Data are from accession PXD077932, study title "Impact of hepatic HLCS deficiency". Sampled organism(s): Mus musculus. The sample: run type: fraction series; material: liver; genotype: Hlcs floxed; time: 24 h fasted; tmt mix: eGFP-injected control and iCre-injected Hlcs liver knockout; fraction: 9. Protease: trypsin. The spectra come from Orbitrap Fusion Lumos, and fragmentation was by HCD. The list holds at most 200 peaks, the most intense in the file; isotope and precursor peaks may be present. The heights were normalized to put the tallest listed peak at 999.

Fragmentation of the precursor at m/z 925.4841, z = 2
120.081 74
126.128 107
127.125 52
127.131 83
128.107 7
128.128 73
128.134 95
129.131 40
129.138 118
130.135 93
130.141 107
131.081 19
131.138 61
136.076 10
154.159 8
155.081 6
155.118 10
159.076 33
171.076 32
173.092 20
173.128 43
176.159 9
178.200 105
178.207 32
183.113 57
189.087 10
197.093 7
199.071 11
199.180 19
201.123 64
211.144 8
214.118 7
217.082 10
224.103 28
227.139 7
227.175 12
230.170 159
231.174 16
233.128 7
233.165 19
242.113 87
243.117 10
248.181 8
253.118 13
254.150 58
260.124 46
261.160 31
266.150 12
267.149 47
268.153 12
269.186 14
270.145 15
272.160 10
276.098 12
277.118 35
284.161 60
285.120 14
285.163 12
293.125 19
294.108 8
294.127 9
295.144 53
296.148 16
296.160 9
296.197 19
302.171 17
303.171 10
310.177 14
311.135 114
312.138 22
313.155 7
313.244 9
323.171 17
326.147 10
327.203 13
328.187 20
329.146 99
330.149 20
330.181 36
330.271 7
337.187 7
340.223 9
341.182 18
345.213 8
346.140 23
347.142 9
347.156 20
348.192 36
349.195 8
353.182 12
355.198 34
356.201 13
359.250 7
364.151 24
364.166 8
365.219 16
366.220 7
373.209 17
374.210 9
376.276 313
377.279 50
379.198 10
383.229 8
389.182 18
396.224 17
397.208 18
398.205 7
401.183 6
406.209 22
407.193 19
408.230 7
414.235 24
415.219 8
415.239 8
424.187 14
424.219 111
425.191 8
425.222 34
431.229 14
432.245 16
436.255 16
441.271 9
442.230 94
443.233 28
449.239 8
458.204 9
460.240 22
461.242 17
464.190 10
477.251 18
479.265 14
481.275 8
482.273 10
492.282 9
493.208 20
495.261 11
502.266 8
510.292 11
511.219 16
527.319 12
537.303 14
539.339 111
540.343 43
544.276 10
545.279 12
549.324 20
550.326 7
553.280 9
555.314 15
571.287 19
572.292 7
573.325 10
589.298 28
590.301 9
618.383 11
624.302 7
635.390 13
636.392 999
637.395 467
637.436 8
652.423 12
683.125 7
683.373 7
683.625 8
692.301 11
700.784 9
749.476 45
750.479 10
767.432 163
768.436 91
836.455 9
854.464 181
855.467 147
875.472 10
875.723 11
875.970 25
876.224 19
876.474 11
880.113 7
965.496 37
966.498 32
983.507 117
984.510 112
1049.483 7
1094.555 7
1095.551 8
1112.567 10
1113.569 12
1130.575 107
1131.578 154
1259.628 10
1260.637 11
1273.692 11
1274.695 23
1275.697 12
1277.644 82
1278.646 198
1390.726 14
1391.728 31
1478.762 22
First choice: ISATSIFFESMPYK(+229.16) (very strong)
Explained intensity: 72%
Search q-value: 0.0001
Annotated peaks:
m/z 376.28: y1
m/z 539.34: y2
m/z 636.39: y3
m/z 767.43: y4
m/z 854.46: y5
m/z 983.51: y6
m/z 1130.58: y7
m/z 1277.64: y8
m/z 1390.73: y9
m/z 201.12: b2
m/z 272.16: b3
m/z 373.21: b4
m/z 460.24: b5
m/z 573.33: b6
m/z 359.25: y1-NH3
m/z 618.38: y3-H2O
m/z 836.46: y5-H2O
m/z 965.50: y6-H2O
m/z 1112.57: y7-H2O
m/z 1259.63: y8-H2O
m/z 183.11: b2-H2O
m/z 254.15: b3-H2O
m/z 355.20: b4-H2O
m/z 442.23: b5-H2O
m/z 555.31: b6-H2O
m/z 173.13: a2
m/z 345.21: a4
m/z 432.25: a5
m/z 131.08: SA-CO internal
m/z 155.08: AT-H2O internal
m/z 159.08: SA internal
m/z 171.08: TS-H2O internal
m/z 173.09: AT internal
m/z 189.09: TS internal
m/z 199.07: ES-H2O internal
m/z 217.08: ES internal
m/z 233.17: IF-CO internal
m/z 242.11: SAT-H2O internal
m/z 260.12: SAT internal
m/z 261.16: IF internal
m/z 267.15: FF-CO internal
m/z 277.12: FE internal
m/z 284.16: TSI-H2O internal
m/z 295.14: FF internal
m/z 302.17: TSI internal
m/z 330.18: SIF-H2O internal
m/z 346.14: FES-H2O internal
m/z 347.16: SATS internal
m/z 348.19: SIF internal
m/z 364.15: FES internal
m/z 408.23: IFF internal
m/z 424.19: FFE internal
m/z 449.24: TSIF internal
m/z 495.26: SIFF internal
m/z 511.22: FFES internal
m/z 120.08: imm(F)
m/z 136.08: imm(Y)
m/z 230.17: whole tag
m/z 126.13: tag reporter
m/z 127.13: tag reporter
m/z 127.13: tag reporter
m/z 128.13: tag reporter
m/z 128.13: tag reporter
m/z 129.13: tag reporter
m/z 129.14: tag reporter
m/z 130.14: tag reporter
m/z 130.14: tag reporter
m/z 131.14: tag reporter
m/z 231.17: whole tag+i
m/z 243.12: SAT-H2O internal+i
m/z 268.15: FF-CO internal+i
m/z 285.16: TSI-H2O internal+i
m/z 296.15: FF internal+i
m/z 347.14: FES-H2O internal+i
m/z 349.20: SIF internal+i
m/z 356.20: b4-H2O+i
m/z 374.21: b4+i
m/z 377.28: y1+i
m/z 425.19: FFE internal+i
m/z 443.23: b5-H2O+i
m/z 540.34: y2+i
m/z 637.40: y3+i
m/z 768.44: y4+i
m/z 855.47: y5+i
m/z 966.50: y6-H2O+i
m/z 984.51: y6+i
m/z 1113.57: y7-H2O+i
m/z 1260.64: y8-H2O+i